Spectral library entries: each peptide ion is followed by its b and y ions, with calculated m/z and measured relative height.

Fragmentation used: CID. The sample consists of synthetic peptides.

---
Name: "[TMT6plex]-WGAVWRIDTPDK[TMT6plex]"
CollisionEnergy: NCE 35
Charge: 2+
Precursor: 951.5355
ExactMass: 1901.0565
mz: [376.276,416.250,473.271,491.303,544.308,588.355,607.338,630.351,643.377,657.861,689.403,715.404,743.914,763.901,804.430,829.456,917.514,985.557,1073.615,1098.641,1213.668,1259.695,1314.716,1358.763,1429.800,1486.822,1526.795]
intensity: [490,20,30,40,50,130,130,10,70,40,669,20,30,430,60,30,50,50,20,30,999,40,100,20,20,40,579]
ann: ["y(1)","b(1)","b(2)","y(2)","b(3)","y(3)","b(8)(2+)","y(8)(2+)","b(4)","b(9)(2+)","y(4)","y(10)(2+)","y(11)(2+)","b(11)(2+)","y(5)","b(5)","y(6)","b(6)","y(7)","b(7)","b(8)","y(8)","b(9)","y(9)","y(10)","y(11)","b(11)"]

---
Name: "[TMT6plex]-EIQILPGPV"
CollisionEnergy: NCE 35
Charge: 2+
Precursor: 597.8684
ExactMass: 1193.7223
mz: [215.139,272.160,369.213,482.297,713.440,826.524,980.598]
intensity: [120,30,799,70,70,999,30]
ann: ["y(2)","y(3)","y(4)","y(5)","b(4)","b(5)","b(7)"]

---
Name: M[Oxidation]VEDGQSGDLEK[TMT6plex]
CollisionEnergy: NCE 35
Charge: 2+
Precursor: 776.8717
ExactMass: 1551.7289
mz: [247.111,376.276,491.181,505.318,531.785,548.202,618.402,653.820,676.261,703.354,733.429,790.451,820.314,877.483,935.341,1005.541,1048.425,1062.563,1177.468,1306.632]
intensity: [60,729,150,440,40,70,330,180,340,80,420,539,50,999,130,110,140,370,719,200]
ann: ["b(2)","y(1)","b(4)","y(2)","y(8)(2+)","b(5)","y(3)","y(10)(2+)","b(6)","y(11)(2+)","y(4)","y(5)","b(8)","y(6)","b(9)","y(7)","b(10)","y(8)","b(11)","y(10)"]

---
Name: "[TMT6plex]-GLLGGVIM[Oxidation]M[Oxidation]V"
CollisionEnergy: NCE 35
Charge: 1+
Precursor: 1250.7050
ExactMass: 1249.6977
mz: [400.276,412.157,513.360,525.241,570.381,627.403,726.471,738.352,839.555,851.437,964.521,986.591,1133.626]
intensity: [70,20,250,20,160,210,779,30,999,60,50,430,350]
ann: ["b(2)","y(3)","b(3)","y(4)","b(4)","b(5)","b(6)","y(7)","b(7)","y(8)","y(9)","b(8)","b(9)"]

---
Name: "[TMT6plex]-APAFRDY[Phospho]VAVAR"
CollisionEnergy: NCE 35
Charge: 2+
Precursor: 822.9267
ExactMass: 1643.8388
mz: [246.156,301.207,345.224,398.260,416.262,444.250,469.297,515.330,565.765,588.782,615.299,616.366,624.300,650.818,672.827,700.352,735.871,758.360,772.467,873.387,887.494,1029.488,1130.523,1176.556,1229.592,1247.593,1300.629,1344.646,1399.697,1470.734]
intensity: [40,190,30,20,40,40,60,40,20,40,50,60,80,120,999,220,210,549,90,110,569,30,20,50,50,90,40,210,110,160]
ann: ["y(2)","b(1)","y(3)","b(2)","y(4)","b(6)(2+)","b(3)","y(5)","b(7)(2+)","y(9)(2+)","b(8)(2+)","b(4)","y(10)(2+)","b(9)(2+)","y(11)(2+)","b(10)(2+)","b(11)(2+)","y(6)","b(5)","y(7)","b(6)","y(8)","b(7)","y(9)","b(8)","y(10)","b(9)","y(11)","b(10)","b(11)"]

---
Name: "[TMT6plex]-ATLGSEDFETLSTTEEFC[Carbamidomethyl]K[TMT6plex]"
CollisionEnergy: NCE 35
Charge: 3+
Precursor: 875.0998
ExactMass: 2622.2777
mz: [301.207,342.191,376.276,402.255,406.712,515.339,521.757,536.306,572.361,615.797,659.393,672.339,683.375,722.863,787.385,788.435,812.417,860.919,903.462,941.460,1026.469,1042.508,1050.531,1054.980,1111.522,1143.555,1162.046,1179.573,1230.587,1280.621,1343.671,1393.705,1480.737,1573.762,1581.785]
intensity: [81,27,783,54,27,108,27,999,81,108,81,81,891,81,54,675,729,162,162,513,216,324,135,54,54,162,54,270,216,135,27,594,108,27,81]
ann: ["b(1)","y(3)(2+)","y(1)","b(2)","y(4)(2+)","b(3)","y(6)(2+)","y(2)","b(4)","y(8)(2+)","b(5)","y(9)(2+)","y(3)","y(10)(2+)","y(11)(2+)","b(6)","y(4)","y(12)(2+)","b(7)","y(5)","y(15)(2+)","y(6)","b(8)","y(16)(2+)","y(17)(2+)","y(7)","y(18)(2+)","b(9)","y(8)","b(10)","y(9)","b(11)","b(12)","y(11)","b(13)"]

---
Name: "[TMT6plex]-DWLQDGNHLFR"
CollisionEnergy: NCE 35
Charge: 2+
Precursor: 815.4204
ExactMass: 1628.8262
mz: [322.187,343.690,345.197,435.271,531.276,572.330,598.288,643.325,644.361,654.830,686.373,728.365,743.395,772.419,858.422,887.446,944.468,986.480,1058.510,1099.564,1195.569,1285.644,1308.653,1455.722]
intensity: [10,10,200,10,100,40,170,30,140,80,220,100,999,180,100,849,30,120,80,80,40,190,20,60]
ann: ["y(2)","y(5)(2+)","b(1)","y(3)","b(2)","y(4)","b(8)(2+)","y(10)(2+)","b(3)","b(9)(2+)","y(5)","b(10)(2+)","y(6)","b(4)","y(7)","b(5)","b(6)","y(8)","b(7)","y(9)","b(8)","y(10)","b(9)","b(10)"]

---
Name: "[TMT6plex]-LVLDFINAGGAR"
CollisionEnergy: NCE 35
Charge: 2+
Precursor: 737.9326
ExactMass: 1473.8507
mz: [343.254,360.199,431.236,442.323,545.279,555.407,658.363,670.434,805.432,817.502,920.458,930.586,1033.542,1044.629,1115.666,1132.611,1172.688,1229.709,1300.746]
intensity: [290,20,30,260,70,160,80,909,999,160,210,140,380,90,80,400,40,30,60]
ann: ["b(1)","y(4)","y(5)","b(2)","y(6)","b(3)","y(7)","b(4)","y(8)","b(5)","y(9)","b(6)","y(10)","b(7)","b(8)","y(11)","b(9)","b(10)","b(11)"]

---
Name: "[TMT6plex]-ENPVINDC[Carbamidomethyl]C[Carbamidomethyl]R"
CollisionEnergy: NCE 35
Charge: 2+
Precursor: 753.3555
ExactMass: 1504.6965
mz: [335.150,359.213,473.256,495.180,570.308,610.207,669.377,724.250,782.461,837.334,896.504,936.403,1011.531,1033.455,1147.498,1171.562,1331.592]
intensity: [30,250,450,999,80,70,380,190,330,170,130,70,999,729,410,40,60]
ann: ["y(2)","b(1)","b(2)","y(3)","b(3)","y(4)","b(4)","y(5)","b(5)","y(6)","b(6)","y(7)","b(7)","y(8)","y(9)","b(8)","b(9)"]

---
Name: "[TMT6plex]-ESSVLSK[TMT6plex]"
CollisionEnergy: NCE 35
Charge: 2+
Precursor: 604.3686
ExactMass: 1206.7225
mz: [338.234,359.213,376.276,446.245,463.308,533.277,576.392,632.345,675.460,745.429,762.492,832.461,849.524]
intensity: [80,679,959,320,759,679,999,759,360,599,360,320,959]
ann: ["y(4)(2+)","b(1)","y(1)","b(2)","y(2)","b(3)","y(3)","b(4)","y(4)","b(5)","y(5)","b(6)","y(6)"]

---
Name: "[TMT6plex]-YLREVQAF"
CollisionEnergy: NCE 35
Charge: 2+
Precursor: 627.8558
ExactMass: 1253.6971
mz: [237.123,365.182,393.234,396.234,431.743,445.768,506.318,509.798,545.316,593.293,662.419,749.394,791.461,862.478,890.530,1018.588,1089.625]
intensity: [50,70,120,160,90,150,120,999,929,20,60,110,40,240,90,110,40]
ann: ["y(2)","y(3)","b(1)","b(4)(2+)","y(7)(2+)","b(5)(2+)","b(2)","b(6)(2+)","b(7)(2+)","y(5)","b(3)","y(6)","b(4)","y(7)","b(5)","b(6)","b(7)"]

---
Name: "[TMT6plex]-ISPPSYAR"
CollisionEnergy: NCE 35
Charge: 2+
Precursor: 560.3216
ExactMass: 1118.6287
mz: [175.119,246.156,343.254,345.682,409.219,430.286,496.251,527.339,593.304,690.357,711.424,777.389,874.487,945.524]
intensity: [100,20,450,10,20,470,20,30,60,569,270,999,210,270]
ann: ["y(1)","y(2)","b(1)","y(6)(2+)","y(3)","b(2)","y(4)","b(3)","y(5)","y(6)","b(5)","y(7)","b(6)","b(7)"]

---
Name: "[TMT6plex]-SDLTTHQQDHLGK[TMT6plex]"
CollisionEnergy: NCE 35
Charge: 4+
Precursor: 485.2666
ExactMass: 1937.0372
mz: [273.694,309.513,317.202,342.224,376.276,397.886,399.737,431.568,432.229,433.297,442.737,463.766,464.895,502.590,502.946,506.767,521.597,527.796,541.288,545.313,546.381,570.796,596.325,628.309,646.361,683.440,696.839,697.373,747.409,811.428,884.468]
intensity: [140,20,10,100,130,220,50,120,400,999,60,270,679,40,609,90,50,160,30,270,270,100,200,370,180,200,370,380,90,10,10]
ann: ["y(3)(2+)","y(6)(3+)","b(1)","y(4)(2+)","y(1)","y(8)(3+)","y(5)(2+)","y(9)(3+)","b(2)","y(2)","b(6)(2+)","y(6)(2+)","b(10)(3+)","b(11)(3+)","y(11)(3+)","b(7)(2+)","b(12)(3+)","y(7)(2+)","y(12)(3+)","b(3)","y(3)","b(8)(2+)","y(8)(2+)","b(9)(2+)","b(4)","y(4)","b(10)(2+)","y(10)(2+)","b(5)","y(12)(2+)","b(6)"]

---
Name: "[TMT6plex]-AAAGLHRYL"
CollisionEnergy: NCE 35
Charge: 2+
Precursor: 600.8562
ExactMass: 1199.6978
mz: [295.165,301.207,372.244,375.727,415.238,443.282,450.756,451.266,453.777,500.303,535.309,588.325,613.387,701.409,750.446,758.431,829.468,900.505]
intensity: [20,190,200,120,20,210,20,100,999,280,729,190,380,50,150,210,210,310]
ann: ["y(2)","b(1)","b(2)","b(6)(2+)","y(7)(2+)","b(3)","y(8)(2+)","y(3)","b(7)(2+)","b(4)","b(8)(2+)","y(4)","b(5)","y(5)","b(6)","y(6)","y(7)","y(8)"]